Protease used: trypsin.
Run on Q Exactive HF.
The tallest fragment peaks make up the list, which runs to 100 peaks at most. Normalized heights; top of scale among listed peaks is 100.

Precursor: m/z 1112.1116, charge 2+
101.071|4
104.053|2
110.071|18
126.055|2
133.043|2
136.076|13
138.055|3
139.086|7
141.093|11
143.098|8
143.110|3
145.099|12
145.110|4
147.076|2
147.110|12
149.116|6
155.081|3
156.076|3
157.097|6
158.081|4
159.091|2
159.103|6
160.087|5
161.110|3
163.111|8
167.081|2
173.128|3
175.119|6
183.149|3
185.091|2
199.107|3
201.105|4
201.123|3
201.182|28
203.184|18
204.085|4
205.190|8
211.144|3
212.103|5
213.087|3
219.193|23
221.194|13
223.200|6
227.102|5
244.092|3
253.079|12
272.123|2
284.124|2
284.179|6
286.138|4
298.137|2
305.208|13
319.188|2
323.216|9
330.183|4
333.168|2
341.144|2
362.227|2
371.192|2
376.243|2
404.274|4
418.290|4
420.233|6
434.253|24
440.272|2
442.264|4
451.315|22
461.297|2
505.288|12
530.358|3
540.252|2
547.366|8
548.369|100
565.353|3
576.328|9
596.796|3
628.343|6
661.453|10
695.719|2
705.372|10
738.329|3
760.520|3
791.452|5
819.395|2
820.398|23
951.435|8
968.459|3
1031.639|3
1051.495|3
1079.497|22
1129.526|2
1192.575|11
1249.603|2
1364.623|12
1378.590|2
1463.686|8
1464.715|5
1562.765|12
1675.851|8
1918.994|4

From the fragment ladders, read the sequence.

The neutral mass of the precursor (m/z 1112.1116, 2+) is 2222.209 Da.

The y series goes from the C-terminus, and its starting value is water plus a proton (19.018):
y1 451.315: +432.297 = K(+304.21)
y2 548.369: +97.054 = P
y3 661.453: +113.084 = L/I
y4 760.520: +99.067 = V
y(n) 1031.639: +271.119 = a gap that could be D + R
Gap between the last y ion and the whole peptide (MH+): 1191.58 = unidentified residues

b ions read from the N-terminal end; the starting point is a proton (1.007):
b1 434.253: +433.246 = E with the terminal +304.21
b2 505.288: +71.035 = A
b3 576.328: +71.040 = A
b4 705.372: +129.044 = E
b5 820.398: +115.026 = D
b6 951.435: +131.037 = M
b7 1079.497: +128.062 = Q
b8 1192.575: +113.078 = L/I
b9 1249.603: +57.028 = G
b10 1364.623: +115.020 = D
b11 1463.686: +99.063 = V
b12 1562.765: +99.079 = V
b13 1675.851: +113.086 = L/I
Taking water and the last b ion from MH+ leaves 529.35 = a gap that could be K(+304.21) + P

We match the spectrum to (+304.21)-EAAEDMQIGDVVIPK(+304.21), calculated mass 2222.208 Da. The masses do not tell L from I, so that choice is not read from the ladders.

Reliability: very strong, 99%
Assigned peaks: 451.315 is y1 | 548.369 is y2 | 661.453 is y3 | 760.520 is y4 | 1031.639 is y7 | 434.253 is b1 | 505.288 is b2 | 576.328 is b3 | 705.372 is b4 | 820.398 is b5 | 951.435 is b6 | 1079.497 is b7 | 1192.575 is b8 | 1249.603 is b9 | 1364.623 is b10 | 1463.686 is b11 | 1562.765 is b12 | 1675.851 is b13 | 530.358 is y2-H2O | 1051.495 is a7 | 183.149 is int(IP-CO) | 211.144 is int(IP) | 272.123 is int(AAE) | 286.138 is int(IGD) | 371.192 is int(GDVV) | 101.071 is imm. Q | 104.053 is imm. M